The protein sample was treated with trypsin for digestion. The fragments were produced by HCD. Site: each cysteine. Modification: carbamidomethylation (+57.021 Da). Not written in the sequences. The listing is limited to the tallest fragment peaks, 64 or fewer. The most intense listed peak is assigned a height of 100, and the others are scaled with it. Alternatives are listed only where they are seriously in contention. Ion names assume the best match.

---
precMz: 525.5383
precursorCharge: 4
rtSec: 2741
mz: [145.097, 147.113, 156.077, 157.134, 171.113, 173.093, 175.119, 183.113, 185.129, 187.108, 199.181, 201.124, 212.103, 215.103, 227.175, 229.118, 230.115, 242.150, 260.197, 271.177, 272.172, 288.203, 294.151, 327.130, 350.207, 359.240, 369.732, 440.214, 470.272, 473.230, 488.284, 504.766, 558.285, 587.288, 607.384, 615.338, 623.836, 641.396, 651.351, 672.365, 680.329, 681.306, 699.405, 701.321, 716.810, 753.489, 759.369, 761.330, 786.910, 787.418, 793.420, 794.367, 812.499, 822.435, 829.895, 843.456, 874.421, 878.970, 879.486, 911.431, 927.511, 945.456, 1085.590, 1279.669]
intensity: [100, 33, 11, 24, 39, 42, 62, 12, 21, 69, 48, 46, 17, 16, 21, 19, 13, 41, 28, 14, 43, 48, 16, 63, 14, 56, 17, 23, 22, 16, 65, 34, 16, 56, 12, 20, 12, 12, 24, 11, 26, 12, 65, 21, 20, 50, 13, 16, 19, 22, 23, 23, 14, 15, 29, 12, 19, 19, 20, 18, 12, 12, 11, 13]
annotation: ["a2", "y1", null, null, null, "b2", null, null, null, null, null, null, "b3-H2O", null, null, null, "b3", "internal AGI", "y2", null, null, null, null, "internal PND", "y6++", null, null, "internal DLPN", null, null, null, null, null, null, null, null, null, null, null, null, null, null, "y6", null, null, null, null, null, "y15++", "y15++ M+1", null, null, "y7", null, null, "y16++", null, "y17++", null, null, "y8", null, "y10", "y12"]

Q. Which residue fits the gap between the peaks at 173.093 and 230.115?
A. Here the gap is 57.022, a match for glycine (G) with its residue mass of 57.021.

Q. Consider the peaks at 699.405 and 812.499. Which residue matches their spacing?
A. The gap is 113.094, which matches leucine or isoleucine (L/I), residue mass 113.084.

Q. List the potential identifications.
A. TAGIALGHVGHSADLPNDILK
ID confidence: confident
Next best: -

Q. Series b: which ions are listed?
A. b2 and b3.